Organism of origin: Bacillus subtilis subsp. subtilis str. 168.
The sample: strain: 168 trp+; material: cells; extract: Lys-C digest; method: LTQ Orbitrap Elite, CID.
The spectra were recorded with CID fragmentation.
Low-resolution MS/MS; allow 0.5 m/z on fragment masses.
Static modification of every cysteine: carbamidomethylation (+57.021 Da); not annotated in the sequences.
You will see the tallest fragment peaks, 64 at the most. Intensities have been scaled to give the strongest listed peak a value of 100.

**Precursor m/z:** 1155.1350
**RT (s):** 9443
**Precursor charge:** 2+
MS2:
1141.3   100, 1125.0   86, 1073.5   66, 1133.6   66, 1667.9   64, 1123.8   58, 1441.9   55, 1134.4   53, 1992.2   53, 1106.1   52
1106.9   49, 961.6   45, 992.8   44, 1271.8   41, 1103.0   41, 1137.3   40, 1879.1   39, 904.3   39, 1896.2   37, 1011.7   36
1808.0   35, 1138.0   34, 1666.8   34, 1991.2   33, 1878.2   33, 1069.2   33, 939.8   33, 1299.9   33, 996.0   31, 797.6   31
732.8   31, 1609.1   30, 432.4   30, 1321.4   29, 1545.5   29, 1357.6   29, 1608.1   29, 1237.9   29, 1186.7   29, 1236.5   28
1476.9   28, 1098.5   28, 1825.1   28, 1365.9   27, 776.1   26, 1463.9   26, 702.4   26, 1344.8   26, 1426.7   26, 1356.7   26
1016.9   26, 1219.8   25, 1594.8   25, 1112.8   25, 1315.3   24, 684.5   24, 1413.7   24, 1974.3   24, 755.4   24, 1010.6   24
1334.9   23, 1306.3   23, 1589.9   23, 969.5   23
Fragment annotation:
432.4 y3
702.4 y6
1073.5 y9
1186.7 y10
1299.9 y11
1010.6 b10
1123.8 b11
1365.9 b13
1608.1 b15
1878.2 b18
1991.2 b19
684.5 y6-H2O
1594.8 y14-NH3
1219.8 b12-NH3
1476.9 b14-H2O
1589.9 b15-H2O
1974.3 b19-NH3
1609.1 b15 iso1
1879.1 b18 iso1
Assignment: ITLSPEGAQLLLEEIQAALK[Carbamyl]E [40%]